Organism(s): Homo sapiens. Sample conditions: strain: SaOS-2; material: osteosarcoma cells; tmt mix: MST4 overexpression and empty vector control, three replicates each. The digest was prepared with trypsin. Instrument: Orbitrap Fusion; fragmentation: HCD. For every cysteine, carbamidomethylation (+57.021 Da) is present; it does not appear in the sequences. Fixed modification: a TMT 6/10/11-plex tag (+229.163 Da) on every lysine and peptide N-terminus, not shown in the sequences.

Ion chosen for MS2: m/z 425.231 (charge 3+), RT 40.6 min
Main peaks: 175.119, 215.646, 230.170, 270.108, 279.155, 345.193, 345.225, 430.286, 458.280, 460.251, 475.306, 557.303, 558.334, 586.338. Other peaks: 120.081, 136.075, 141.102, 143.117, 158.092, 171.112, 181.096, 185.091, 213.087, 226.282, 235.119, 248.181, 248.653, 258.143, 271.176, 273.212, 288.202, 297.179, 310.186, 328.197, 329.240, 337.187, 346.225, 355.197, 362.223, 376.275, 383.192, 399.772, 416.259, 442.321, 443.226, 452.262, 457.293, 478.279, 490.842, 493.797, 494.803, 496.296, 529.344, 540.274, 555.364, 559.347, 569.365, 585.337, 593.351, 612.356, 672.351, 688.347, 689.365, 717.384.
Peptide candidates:
1. DIQMPDGIR | very high
Formula: C51[13C]4H93N14[15N]O17S
Species: Homo sapiens
Residues whose order the peaks leave open: none
What each peak is: 143.117 = int. GI-28, 158.092 = y(1)-17, 171.112 = int. GI, 175.119 = y(1), 185.091 = int. PD-28, 213.087 = int. PD, 230.170 = tag ion, 270.108 = int. PDG, 271.176 = y(2)-17, 279.155 = y(5)^2+, 288.202 = y(2), 328.197 = y(3)-17, 345.193 = b(1), 345.225 = y(3), 383.192 = int. PDGI, 430.286 = a(2), 443.226 = y(4)-17, 458.280 = b(2), 460.251 = y(4), 540.274 = y(5)-17, 557.303 = y(5), 586.338 = b(3), 688.347 = y(6), 717.384 = b(4)